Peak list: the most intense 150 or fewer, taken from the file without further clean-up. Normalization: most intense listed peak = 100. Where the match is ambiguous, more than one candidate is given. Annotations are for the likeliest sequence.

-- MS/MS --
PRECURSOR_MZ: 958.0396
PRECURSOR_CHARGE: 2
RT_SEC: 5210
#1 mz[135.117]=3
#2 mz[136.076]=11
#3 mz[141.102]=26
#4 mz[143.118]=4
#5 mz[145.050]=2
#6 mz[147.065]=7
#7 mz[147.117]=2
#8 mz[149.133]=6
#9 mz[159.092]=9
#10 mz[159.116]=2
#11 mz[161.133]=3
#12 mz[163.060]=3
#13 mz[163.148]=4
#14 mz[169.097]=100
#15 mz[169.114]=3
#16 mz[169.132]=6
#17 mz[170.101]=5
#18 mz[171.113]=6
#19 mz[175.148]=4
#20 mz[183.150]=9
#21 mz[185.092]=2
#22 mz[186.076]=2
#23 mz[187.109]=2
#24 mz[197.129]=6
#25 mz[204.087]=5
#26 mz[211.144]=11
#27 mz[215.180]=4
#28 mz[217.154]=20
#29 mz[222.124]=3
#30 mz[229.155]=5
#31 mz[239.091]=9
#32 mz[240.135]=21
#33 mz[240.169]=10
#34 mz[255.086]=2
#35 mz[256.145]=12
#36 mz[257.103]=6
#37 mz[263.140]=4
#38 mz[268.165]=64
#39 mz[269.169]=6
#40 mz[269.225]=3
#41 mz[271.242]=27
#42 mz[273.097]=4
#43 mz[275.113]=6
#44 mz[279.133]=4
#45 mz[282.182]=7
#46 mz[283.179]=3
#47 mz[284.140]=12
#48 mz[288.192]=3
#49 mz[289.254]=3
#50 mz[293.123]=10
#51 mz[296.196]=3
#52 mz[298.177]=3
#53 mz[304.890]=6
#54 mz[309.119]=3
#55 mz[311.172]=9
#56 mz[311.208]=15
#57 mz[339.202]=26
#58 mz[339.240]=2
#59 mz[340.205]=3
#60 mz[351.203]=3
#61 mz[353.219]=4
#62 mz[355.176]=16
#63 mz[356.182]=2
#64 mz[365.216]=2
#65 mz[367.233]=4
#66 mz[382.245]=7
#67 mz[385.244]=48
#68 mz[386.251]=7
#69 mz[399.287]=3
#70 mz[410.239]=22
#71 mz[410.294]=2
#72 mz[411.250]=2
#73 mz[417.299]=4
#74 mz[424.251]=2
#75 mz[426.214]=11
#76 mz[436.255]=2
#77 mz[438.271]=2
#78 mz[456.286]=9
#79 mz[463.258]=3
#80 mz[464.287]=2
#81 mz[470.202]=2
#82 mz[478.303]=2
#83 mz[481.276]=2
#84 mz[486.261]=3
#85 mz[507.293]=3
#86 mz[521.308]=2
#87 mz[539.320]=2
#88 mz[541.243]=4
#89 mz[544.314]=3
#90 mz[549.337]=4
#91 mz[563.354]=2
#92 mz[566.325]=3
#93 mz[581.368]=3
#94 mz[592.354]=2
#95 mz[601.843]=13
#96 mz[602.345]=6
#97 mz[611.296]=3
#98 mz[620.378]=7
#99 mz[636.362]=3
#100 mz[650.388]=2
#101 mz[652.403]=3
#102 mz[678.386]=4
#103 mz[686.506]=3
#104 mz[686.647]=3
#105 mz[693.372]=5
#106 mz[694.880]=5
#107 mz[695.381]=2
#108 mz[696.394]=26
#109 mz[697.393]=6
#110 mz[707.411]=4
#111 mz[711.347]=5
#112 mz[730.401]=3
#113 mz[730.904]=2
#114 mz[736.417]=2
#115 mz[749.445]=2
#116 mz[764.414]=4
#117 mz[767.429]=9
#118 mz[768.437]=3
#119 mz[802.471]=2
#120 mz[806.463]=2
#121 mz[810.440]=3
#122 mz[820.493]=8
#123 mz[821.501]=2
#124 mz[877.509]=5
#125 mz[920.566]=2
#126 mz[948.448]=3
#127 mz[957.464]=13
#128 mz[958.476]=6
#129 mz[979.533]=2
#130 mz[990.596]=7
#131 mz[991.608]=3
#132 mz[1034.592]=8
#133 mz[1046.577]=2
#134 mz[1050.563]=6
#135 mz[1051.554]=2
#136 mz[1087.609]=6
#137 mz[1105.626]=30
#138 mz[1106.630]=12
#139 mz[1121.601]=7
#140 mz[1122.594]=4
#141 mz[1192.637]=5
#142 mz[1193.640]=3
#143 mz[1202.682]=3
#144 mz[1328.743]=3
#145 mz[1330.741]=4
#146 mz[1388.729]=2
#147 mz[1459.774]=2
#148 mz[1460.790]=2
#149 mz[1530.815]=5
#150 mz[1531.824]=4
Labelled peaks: y2 (217.154); y3 (288.192); y4 (385.244); y5 (456.286); y8 (810.440); b2 (169.097); b3 (240.135); b4 (339.202); b5 (410.239); b6 (507.293); b7 (620.378); b8 (707.411); b9 (820.493); b10 (877.509); b11 (990.596); b12 (1105.626); b13 (1202.682); b15 (1459.774); b16 (1530.815); y4-H2O (367.233); b3-H2O (222.124); b9-H2O (802.471); b12-H2O (1087.609); a2 (141.102); a4 (311.208); a5 (382.245); int(AV-CO) (143.118); int(AV) (171.113); int(PL-CO) (183.150); int(PL) (211.144); int(PW-CO) (256.145); int(PAV) (268.165); int(APL) (282.182); int(PW) (284.140); int(PLS) (298.177); int(AAPA) (311.172); int(PWA) (355.176); int(PWAA) (426.214); int(PAVAP) (436.255); int(DPWA) (470.202); int(PAVAPL) (549.337); int(PLSLGL) (581.368); immonium W (159.092); b2 isotope (170.101); int(PAV) isotope (269.169); b4 isotope (340.205); int(PWA) isotope (356.182); y4 isotope (386.251); b9 isotope (821.501); b11 isotope (991.608); b12 isotope (1106.630); b15 isotope (1460.790); b16 isotope (1531.824)
Candidates: {"APAVAPLSLGLDPWAAPAVV": "very high"}
Mods: none
Molecular formula: C91H143N21O24
Mass error: +1.7 ppm
Explained intensity: 59%
Backbone bonds with an ion: 16 of 19

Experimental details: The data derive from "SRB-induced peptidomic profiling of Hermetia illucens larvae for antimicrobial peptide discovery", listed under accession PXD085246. This one is from Hermetia illucens. These are peptides measured without any protease digest. MS2 spectra: HCD, acquired on Q Exactive HF-X.